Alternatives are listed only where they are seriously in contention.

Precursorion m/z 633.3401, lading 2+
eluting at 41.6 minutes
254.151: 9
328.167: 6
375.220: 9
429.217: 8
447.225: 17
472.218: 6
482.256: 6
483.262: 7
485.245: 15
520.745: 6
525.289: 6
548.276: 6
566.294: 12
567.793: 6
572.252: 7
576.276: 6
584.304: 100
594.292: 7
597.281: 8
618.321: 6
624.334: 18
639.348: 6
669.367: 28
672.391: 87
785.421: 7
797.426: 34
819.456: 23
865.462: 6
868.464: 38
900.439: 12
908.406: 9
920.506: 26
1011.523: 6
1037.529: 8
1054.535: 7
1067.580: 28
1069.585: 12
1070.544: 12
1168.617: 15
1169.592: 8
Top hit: PTFTFPSLLDK - high, 99%
Theoretical neutral mass: 1264.6703 Da
Matched intensity: 42%
Bond coverage: 6 of 10
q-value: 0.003
Identified fragments: 375.220: y3+; 672.391: y6+; 819.456: y7+; 920.506: y8+; 1067.580: y9+; 1168.617: y10+; 447.225: b4+; 594.292: b5+; 525.289: y9-H2O++; 328.167: b3-H2O+; 429.217: b4-H2O+; 576.276: b5-H2O+; 566.294: a5+; 624.334: p-H2O++

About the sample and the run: The sample was sourced from Flavobacterium sp. F52. Cultures harvested at mid-late growth, lysed by boiling in LDS buffer, single SDS-PAGE gel band excised, reduced/alkylated, trypsin digested; nanoLC-ESI-MS/MS on Orbitrap Fusion, 60 min gradient, 25 cm column; MaxQuant LFQ. Sample details: strain: DSM2064 (UW101); material: whole cells; medium: minimal A medium with xyloglucan. For digestion, trypsin was used. Measured on Orbitrap Fusion.